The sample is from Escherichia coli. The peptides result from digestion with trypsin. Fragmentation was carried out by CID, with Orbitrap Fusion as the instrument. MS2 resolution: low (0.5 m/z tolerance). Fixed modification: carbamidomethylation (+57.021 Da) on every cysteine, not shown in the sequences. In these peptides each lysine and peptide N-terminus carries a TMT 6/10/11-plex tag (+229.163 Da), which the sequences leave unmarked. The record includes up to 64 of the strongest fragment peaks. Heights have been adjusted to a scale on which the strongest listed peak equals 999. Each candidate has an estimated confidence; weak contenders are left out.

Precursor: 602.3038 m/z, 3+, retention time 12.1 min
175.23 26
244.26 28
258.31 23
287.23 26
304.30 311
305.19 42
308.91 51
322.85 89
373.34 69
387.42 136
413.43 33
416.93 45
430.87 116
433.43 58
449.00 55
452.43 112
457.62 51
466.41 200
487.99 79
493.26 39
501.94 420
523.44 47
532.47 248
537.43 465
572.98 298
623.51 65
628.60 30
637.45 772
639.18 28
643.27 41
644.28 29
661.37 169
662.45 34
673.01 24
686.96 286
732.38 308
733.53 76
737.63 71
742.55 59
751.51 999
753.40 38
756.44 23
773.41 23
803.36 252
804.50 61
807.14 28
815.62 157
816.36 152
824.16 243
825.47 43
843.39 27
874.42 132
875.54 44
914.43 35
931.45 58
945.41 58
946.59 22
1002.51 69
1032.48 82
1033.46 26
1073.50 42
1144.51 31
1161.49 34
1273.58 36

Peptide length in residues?
The peptide has 14 residues.

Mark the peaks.
175.23 → y1
258.31 → b2(2+)
287.23 → y2-17
304.30 → y2
322.85 → b3(2+)
387.42 → b4(2+)
430.87 → b5(2+)
466.41 → b6(2+)
501.94 → b7(2+)
532.47 → y4
537.43 → b8(2+)
572.98 → b9(2+)
637.45 → b10(2+)
643.27 → y5-18
661.37 → y5
662.45 → y5+i
686.96 → b11(2+)
732.38 → y6
733.53 → y6+i
751.51 → b12(2+)
756.44 → b4-17
773.41 → b4
803.36 → y7
804.50 → y7+i
815.62 → b13(2+)
843.39 → b5-17
874.42 → y8
875.54 → y8+i
914.43 → b6-17
931.45 → b6
945.41 → y9
946.59 → y9+i
1002.51 → b7
1032.48 → y10
1033.46 → y10+i
1073.50 → b8
1161.49 → y11

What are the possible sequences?
REEESAAAAEVEER
P(correct): 0.99
Not ruled out: none in contention